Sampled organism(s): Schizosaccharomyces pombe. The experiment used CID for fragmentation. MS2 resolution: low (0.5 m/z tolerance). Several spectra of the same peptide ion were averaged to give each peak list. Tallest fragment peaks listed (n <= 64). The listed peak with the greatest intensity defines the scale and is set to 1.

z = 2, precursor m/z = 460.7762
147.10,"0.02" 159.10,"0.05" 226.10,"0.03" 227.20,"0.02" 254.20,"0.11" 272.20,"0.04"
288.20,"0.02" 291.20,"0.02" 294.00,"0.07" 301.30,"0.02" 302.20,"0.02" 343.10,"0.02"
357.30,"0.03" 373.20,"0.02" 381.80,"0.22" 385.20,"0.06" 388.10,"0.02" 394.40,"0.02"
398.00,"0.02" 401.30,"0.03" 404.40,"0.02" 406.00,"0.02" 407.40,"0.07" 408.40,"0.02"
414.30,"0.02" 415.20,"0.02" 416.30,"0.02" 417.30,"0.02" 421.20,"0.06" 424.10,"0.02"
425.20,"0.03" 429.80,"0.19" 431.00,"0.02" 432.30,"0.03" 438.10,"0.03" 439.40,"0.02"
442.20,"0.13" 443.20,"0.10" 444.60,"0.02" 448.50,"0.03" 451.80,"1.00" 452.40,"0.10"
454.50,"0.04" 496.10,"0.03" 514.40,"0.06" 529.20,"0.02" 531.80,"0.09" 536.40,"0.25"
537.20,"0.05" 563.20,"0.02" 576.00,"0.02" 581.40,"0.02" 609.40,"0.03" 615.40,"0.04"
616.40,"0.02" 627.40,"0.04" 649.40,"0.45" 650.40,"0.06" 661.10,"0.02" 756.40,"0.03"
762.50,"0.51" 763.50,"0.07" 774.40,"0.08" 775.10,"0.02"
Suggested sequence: GTLLEIFK
How sure: 0.99
PTMs: none | Source protein: Uncharacterized WD repeat-containing protein C63.06 (SPCC63.06, Q9Y7T2) | Organism: Schizosaccharomyces pombe | Order not shown by the fragments: G1-T2
Interpreted peaks:
147.10,"0.02"(y1) 159.10,"0.05"(b2) 226.10,"0.03"(?) 227.20,"0.02"(?) 254.20,"0.11"(b3-H2O) 272.20,"0.04"(b3)
288.20,"0.02"(?) 291.20,"0.02"(?) 294.00,"0.07"(?) 301.30,"0.02"(?) 302.20,"0.02"(?) 343.10,"0.02"(?)
357.30,"0.03"(?) 373.20,"0.02"(?) 381.80,"0.22"(y6^2) 385.20,"0.06"(b4) 388.10,"0.02"(?) 394.40,"0.02"(?)
398.00,"0.02"(?) 401.30,"0.03"(?) 404.40,"0.02"(?) 406.00,"0.02"(?) 407.40,"0.07"(y3) 408.40,"0.02"(y3 isotope)
414.30,"0.02"(?) 415.20,"0.02"(?) 416.30,"0.02"(?) 417.30,"0.02"(?) 421.20,"0.06"(?) 424.10,"0.02"(?)
425.20,"0.03"(?) 429.80,"0.19"(?) 431.00,"0.02"(?) 432.30,"0.03"(?) 438.10,"0.03"(?) 439.40,"0.02"(?)
442.20,"0.13"(?) 443.20,"0.10"(?) 444.60,"0.02"(?) 448.50,"0.03"(?) 451.80,"1.00"(p-H2O^2) 452.40,"0.10"(?)
454.50,"0.04"(?) 496.10,"0.03"(?) 514.40,"0.06"(b5) 529.20,"0.02"(?) 531.80,"0.09"(?) 536.40,"0.25"(y4)
537.20,"0.05"(?) 563.20,"0.02"(?) 576.00,"0.02"(?) 581.40,"0.02"(?) 609.40,"0.03"(b6-H2O) 615.40,"0.04"(?)
616.40,"0.02"(?) 627.40,"0.04"(b6) 649.40,"0.45"(y5) 650.40,"0.06"(y5 isotope) 661.10,"0.02"(?) 756.40,"0.03"(b7-H2O)
762.50,"0.51"(y6) 763.50,"0.07"(y6 isotope) 774.40,"0.08"(b7) 775.10,"0.02"(?)